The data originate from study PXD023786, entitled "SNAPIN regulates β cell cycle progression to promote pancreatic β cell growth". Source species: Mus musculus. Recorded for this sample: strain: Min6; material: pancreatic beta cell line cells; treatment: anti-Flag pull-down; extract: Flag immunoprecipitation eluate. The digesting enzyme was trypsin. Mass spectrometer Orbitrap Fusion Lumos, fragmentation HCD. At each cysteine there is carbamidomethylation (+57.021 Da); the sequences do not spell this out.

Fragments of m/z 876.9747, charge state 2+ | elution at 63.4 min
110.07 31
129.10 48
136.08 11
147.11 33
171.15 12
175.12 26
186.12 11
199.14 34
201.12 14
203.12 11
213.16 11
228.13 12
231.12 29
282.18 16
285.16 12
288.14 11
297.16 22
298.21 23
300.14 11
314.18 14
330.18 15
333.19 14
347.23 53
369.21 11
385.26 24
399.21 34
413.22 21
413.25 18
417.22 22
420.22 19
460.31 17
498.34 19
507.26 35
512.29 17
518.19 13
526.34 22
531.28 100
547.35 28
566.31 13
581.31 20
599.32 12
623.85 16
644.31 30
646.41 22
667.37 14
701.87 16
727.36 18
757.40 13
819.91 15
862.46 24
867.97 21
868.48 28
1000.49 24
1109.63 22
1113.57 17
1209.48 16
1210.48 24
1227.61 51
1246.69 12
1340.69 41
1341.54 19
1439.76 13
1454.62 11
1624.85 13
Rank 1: KGQVINLDQLHSSWK
How sure: confident
Not ruled out: -
Modified residues: none; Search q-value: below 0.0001; Protein's organism: Mus musculus
Labelled peaks:
110.07  Imm-H
129.10  y1-H2O
147.11  y1
186.12  b2
285.16  GQV internal
297.16  b3-NH3
314.18  b3
333.19  y2
385.26  a4
413.25  b4
420.22  y3
498.34  a5
507.26  y4
526.34  b5
623.85  b11++
644.31  y5
667.37  b12++
701.87  b13-H2O++
757.40  y6
867.97  precursor-H2O++
868.48  b8
1000.49  y8
1109.63  b10
1113.57  y9
1227.61  y10
1246.69  b11
1340.69  y11
1439.76  y12
1624.85  y14